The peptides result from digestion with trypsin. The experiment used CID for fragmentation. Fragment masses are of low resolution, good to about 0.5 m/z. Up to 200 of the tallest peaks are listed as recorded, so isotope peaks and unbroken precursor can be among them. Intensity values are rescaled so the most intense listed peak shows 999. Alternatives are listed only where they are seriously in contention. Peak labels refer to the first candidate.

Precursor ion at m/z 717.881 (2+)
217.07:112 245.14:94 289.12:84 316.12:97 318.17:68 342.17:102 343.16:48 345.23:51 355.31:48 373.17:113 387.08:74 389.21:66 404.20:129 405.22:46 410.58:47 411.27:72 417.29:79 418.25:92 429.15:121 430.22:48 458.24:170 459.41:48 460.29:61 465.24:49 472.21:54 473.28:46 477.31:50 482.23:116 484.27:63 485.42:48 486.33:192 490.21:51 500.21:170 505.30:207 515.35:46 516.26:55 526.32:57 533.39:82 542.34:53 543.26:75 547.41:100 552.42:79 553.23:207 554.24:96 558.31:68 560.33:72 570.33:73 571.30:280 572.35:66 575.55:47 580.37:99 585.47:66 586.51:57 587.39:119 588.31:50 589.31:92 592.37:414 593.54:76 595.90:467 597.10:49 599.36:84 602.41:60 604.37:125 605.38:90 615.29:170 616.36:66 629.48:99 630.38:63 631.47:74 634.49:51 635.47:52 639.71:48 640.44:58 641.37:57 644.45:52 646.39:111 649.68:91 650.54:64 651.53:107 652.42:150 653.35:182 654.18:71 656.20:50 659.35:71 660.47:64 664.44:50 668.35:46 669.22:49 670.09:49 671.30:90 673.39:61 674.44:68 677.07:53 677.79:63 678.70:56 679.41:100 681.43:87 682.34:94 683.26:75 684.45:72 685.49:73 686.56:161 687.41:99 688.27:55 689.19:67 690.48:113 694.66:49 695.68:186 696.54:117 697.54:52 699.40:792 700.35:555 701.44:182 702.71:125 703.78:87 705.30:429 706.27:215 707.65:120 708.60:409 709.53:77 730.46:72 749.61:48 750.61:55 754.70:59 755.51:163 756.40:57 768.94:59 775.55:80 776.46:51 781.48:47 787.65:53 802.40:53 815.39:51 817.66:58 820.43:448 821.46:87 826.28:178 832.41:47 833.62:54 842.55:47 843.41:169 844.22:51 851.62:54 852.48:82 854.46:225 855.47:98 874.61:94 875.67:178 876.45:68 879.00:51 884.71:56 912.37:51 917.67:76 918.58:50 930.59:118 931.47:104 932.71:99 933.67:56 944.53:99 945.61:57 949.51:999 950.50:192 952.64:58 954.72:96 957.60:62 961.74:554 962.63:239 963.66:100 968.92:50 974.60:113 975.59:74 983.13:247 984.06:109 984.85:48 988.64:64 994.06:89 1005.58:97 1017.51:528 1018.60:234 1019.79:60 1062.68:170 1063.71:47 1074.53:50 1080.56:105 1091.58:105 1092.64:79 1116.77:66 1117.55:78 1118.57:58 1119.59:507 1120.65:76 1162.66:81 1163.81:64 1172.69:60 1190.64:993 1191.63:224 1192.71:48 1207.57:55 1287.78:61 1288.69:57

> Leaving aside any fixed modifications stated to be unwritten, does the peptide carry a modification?
The answer is no.

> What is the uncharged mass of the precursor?
A neutral mass of 1433.747 Da follows from (m/z − 1.00728) × 2.

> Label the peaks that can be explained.
217.07 [a_2] | 245.14 [b_2] | 316.12 [b_3] | 345.23 [a_4] | 373.17 [b_4] | 418.25 [y_4] | 458.24 [a_5] | 486.33 [b_5] | 505.30 [y_5] | 592.37 [y_6] | 593.54 [y_6 M+1] | 595.90 [y_12++] | 615.29 [b_6] | 616.36 [b_6 M+1] | 652.42 [y_13++] | 705.30 [y_7] | 706.27 [y_7 M+1] | 708.60 [prec-H2O++] | 730.46 [b_7] | 802.40 [y_8-H2O] | 820.43 [y_8] | 821.46 [y_8 M+1] | 843.41 [b_8] | 844.22 [b_8 M+1] | 930.59 [b_9] | 949.51 [y_9] | 950.50 [y_9 M+1] | 1017.51 [b_10] | 1018.60 [b_10 M+1] | 1062.68 [y_10] | 1063.71 [y_10 M+1] | 1074.53 [b_11] | 1119.59 [y_11] | 1120.65 [y_11 M+1] | 1190.64 [y_12] | 1191.63 [y_12 M+1]

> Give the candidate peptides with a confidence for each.
- MIAGLEDISSGTLK (prob. 0.99)

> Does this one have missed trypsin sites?
No missed sites.